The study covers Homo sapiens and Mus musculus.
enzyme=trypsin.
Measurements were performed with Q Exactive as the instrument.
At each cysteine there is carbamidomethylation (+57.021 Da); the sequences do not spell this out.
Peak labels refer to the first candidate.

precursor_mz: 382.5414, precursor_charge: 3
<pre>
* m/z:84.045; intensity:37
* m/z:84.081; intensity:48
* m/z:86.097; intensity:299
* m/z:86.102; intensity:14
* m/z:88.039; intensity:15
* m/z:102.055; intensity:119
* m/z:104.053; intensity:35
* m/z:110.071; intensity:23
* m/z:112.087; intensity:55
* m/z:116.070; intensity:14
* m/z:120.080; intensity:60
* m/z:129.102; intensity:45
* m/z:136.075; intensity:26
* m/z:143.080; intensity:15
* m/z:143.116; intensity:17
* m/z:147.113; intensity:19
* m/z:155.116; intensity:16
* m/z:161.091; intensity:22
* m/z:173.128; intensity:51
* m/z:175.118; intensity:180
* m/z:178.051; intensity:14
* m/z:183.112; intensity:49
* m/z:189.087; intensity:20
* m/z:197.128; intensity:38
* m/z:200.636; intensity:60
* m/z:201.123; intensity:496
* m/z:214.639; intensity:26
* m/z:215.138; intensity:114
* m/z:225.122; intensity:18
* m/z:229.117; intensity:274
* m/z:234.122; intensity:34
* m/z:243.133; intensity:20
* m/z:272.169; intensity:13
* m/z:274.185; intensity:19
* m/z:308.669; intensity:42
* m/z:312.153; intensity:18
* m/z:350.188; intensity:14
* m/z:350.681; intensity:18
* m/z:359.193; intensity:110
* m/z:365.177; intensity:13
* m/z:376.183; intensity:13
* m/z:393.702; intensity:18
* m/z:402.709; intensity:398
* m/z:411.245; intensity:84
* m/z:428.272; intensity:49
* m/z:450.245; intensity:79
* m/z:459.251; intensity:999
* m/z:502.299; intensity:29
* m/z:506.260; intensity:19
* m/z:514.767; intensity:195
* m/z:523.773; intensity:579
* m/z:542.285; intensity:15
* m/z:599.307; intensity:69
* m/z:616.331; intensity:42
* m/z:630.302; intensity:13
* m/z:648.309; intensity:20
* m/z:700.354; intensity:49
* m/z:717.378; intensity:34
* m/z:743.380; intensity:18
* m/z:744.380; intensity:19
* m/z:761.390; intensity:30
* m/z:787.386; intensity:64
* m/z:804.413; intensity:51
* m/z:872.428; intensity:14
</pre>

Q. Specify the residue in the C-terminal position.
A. Arginine (R)

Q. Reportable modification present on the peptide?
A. None to report.

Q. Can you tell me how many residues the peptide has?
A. The peptide is 10 residues long.

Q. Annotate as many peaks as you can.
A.
* 84.045 = immonium E-H2O
* 86.097 = immonium L/I
* 102.055 = immonium E
* 104.053 = immonium M
* 112.087 = immonium R-NH3
* 161.091 = internal ST-CO
* 175.118 = y1
* 189.087 = internal ST
* 201.123 = a2
* 214.639 = y3++
* 215.138 = internal EL-CO
* 225.122 = internal EL-H2O
* 229.117 = b2
* 243.133 = internal EL
* 308.669 = y5++
* 350.188 = y6-H2O++
* 350.681 = y6-NH3++
* 359.193 = y6++
* 393.702 = y7-H2O++
* 402.709 = y7++
* 411.245 = y3-NH3
* 428.272 = y3
* 450.245 = y8-H2O++
* 459.251 = y8++
* 514.767 = y9-H2O++
* 523.773 = y9++
* 542.285 = y4-NH3
* 599.307 = y5-NH3
* 616.331 = y5
* 700.354 = y6-NH3
* 717.378 = y6
* 787.386 = y7-NH3
* 804.413 = y7

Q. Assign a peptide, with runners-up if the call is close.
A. VELSTGMPRR 0.99

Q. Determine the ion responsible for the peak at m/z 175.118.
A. The peak at m/z 175.118 belongs to y1, i.e. the last residue (R), charge 1+.

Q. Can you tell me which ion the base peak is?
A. The peak at m/z 459.251 is assigned to y8++, which represents the last 8 residues (LSTGMPRR), charge 2+.

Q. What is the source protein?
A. Serine/arginine-rich splicing factor 7 (SRSF7, Q16629, Homo sapiens), residues 79 to 88 (shared; other genes: 1).

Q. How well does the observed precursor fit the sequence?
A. The calculated m/z equals 382.5414; accordingly, the error equals +0.1 ppm.